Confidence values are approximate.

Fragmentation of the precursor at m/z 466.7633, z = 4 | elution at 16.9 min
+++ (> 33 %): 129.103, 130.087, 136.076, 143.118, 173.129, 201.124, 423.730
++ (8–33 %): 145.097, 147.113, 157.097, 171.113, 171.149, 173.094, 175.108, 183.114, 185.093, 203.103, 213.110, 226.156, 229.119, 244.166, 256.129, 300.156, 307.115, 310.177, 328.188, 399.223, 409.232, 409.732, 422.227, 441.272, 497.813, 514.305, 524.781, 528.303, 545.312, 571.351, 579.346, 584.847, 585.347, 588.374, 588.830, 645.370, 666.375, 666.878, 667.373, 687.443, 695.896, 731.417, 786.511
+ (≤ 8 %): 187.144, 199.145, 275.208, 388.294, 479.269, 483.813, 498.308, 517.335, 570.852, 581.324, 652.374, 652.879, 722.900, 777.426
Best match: TVTTATLSGVRPVDRYK 99%
PTMs: none | Chemical formula: C81H138N24O26 | Intensity explained: 37% | Organism: Nitrospira moscoviensis | Order taken from the database: T1-V2, G9-R11, P12-R15
Peak labels:
147.11 y1
310.18 y2
777.43 y6
545.31 y9++
588.83 y10++
645.37 y11++
695.90 y12++
731.42 y13++
201.12 b2
129.10 y1-H2O
130.09 y1-NH3
722.90 y13-NH3++
183.11 b2-H2O
173.13 a2
136.08 immonium Y

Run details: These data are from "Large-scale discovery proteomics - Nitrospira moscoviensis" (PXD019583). The sample originates from Nitrospira moscoviensis. Conditions of this sample: strain: M-1; genome: NZ_CP011801.1; material: cells; medium: NOB mineral salts medium with nitrite; setting: membrane bioreactor, steady state; extract: membrane protein fraction (DDM solubilised). The proteins underwent trypsin digestion. Acquisition instrument: Q Exactive.